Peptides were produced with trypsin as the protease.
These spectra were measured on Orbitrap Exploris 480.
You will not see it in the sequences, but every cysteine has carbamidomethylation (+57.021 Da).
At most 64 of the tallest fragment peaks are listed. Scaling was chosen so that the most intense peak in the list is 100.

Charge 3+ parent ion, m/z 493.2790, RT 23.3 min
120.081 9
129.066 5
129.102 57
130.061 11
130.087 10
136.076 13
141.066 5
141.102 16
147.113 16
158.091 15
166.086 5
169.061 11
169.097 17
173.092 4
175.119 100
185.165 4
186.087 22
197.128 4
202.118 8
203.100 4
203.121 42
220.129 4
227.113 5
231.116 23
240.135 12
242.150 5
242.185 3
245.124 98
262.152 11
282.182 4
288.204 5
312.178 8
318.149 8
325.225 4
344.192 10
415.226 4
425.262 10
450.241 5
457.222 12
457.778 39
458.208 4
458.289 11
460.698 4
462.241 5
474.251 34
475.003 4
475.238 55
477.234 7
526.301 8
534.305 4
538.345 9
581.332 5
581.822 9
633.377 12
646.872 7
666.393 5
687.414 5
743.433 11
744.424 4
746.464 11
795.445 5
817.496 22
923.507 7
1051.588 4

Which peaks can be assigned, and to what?
175.119 y1+ +R, 312.178 y2+ +H, 425.262 y3+ +L, 538.345 y4+ +L, 666.393 y5+ +Q, 795.445 y6+ +E, 923.507 y7+ +Q, 1051.588 y8+ +K, 526.301 y8++, 646.872 y10++ +LQ, 186.087 b2+ +GQ, 581.332 y9-H2O++, 581.822 y9-NH3++, 169.061 b2-NH3+, 158.091 a2+

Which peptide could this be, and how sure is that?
{"GQLQKQEQLLHR": 0.99}
Likely co-fragmented peptide: APAIVCVKK [z=2] - 147.113 y1+, 169.097 b2+, 240.135 b3+, 534.305 y4+, 633.377 y5+, 817.496 y7+